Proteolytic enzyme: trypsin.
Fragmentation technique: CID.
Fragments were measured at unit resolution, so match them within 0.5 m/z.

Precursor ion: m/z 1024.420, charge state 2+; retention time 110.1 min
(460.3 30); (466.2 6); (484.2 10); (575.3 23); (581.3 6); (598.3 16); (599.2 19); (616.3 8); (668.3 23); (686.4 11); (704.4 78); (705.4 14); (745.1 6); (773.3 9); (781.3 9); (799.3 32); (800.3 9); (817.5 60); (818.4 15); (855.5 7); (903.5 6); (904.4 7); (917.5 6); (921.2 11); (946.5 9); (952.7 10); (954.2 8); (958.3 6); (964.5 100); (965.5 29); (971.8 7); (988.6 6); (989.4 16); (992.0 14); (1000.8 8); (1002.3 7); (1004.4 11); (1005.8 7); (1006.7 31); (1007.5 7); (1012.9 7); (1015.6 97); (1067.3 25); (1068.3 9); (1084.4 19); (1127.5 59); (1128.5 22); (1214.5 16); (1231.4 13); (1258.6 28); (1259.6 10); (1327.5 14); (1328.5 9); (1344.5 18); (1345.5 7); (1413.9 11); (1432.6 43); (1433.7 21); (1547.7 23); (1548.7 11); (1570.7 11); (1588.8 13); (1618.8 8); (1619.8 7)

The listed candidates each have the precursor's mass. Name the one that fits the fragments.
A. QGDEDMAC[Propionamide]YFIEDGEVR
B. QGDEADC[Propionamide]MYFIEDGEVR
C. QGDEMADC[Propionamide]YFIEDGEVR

Select B (QGDEADC[Propionamide]MYFIEDGEVR). The matched b and y ions number 13 for A, 16 for B and 12 for C.

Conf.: fairly high, 90%
Peaks accounted for: 460.3 (y(4)) | 484.2 (b(5)-NH3) | 575.3 (y(5)) | 598.3 (b(6)-H2O) | 599.2 (b(6)-NH3) | 616.3 (b(6)) | 686.4 (y(6)-H2O) | 704.4 (y(6)) | 705.4 (y(6) M+1) | 773.3 (b(7)-NH3) | 817.5 (y(7)) | 818.4 (y(7) M+1) | 904.4 (b(8)-NH3) | 921.2 (b(8)) | 946.5 (y(8)-H2O) | 964.5 (y(8)) | 965.5 (y(8) M+1) | 1015.6 (precursor-H2O++) | 1067.3 (b(9)-NH3) | 1068.3 (b(9)-NH3 M+1) | 1084.4 (b(9)) | 1127.5 (y(9)) | 1128.5 (y(9) M+1) | 1214.5 (b(10)-NH3) | 1231.4 (b(10)) | 1258.6 (y(10)) | 1259.6 (y(10) M+1) | 1327.5 (b(11)-NH3) | 1328.5 (b(11)-NH3 M+1) | 1344.5 (b(11)) | 1345.5 (b(11) M+1) | 1432.6 (y(11)) | 1433.7 (y(11) M+1) | 1547.7 (y(12)) | 1548.7 (y(12) M+1) | 1588.8 (b(13)) | 1618.8 (y(13)) | 1619.8 (y(13) M+1)